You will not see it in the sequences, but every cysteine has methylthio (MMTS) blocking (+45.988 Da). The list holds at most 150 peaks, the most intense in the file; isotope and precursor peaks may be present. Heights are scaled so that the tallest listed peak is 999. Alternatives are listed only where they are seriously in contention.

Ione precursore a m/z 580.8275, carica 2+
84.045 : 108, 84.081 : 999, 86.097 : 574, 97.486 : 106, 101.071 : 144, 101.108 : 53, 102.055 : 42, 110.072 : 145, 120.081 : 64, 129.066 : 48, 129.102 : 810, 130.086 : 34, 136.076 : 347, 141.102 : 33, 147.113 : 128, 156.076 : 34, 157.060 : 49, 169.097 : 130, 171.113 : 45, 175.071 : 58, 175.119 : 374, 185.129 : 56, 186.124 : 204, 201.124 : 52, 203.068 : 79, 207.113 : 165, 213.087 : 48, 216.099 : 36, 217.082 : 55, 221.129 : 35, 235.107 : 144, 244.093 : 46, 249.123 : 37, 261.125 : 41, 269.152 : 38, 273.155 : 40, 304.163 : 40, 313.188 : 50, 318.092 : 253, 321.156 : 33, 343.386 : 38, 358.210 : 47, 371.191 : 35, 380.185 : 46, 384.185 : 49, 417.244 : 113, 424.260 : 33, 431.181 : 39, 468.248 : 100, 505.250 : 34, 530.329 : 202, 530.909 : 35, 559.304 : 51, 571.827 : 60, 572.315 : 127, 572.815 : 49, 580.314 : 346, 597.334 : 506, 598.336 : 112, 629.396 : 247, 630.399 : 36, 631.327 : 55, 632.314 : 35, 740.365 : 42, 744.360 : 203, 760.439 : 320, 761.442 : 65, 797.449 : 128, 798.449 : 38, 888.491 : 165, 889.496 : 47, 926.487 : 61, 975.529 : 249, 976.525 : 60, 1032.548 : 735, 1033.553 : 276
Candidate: KGSQMVLLER
Certainty: confident, 99%
Formula: C49H89N15O15S; Theoretical neutral mass: 1159.6383 Da; Error: +1.8 ppm; Cleavages seen: 9 of 9; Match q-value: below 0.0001; Observed mass: 1159.640 Da; Order taken from the database: none
Peak annotations:
ion	m/z
y1	175.119
y2	304.163
y3	417.244
y4	530.329
y5	629.396
y6	760.439
y7	888.491
y8	975.529
y9	1032.548
b2	186.124
b3	273.155
b6	631.327
b2-NH3	169.097
b4-NH3	384.185
a1	101.108
prec-H2O 2+	571.827
prec-NH3 2+	572.315
Imm-E-H2O	84.045
Imm-K-NH3	84.081
Imm-L/I	86.097
Imm-Q	101.071
Imm-E	102.055
prec-NH3 2+ M+1	572.815
y5 M+1	630.399
y6 M+1	761.442
y7 M+1	889.496
y8 M+1	976.525
y9 M+1	1033.553

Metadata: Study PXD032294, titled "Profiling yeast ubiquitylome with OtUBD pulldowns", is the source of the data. organism=Saccharomyces cerevisiae. The sample: material: whole cell lysate, affinity pulldown eluate; medium: YPD; time: mid-exponential phase. Proteins were digested with trypsin. Recorded on Q Exactive.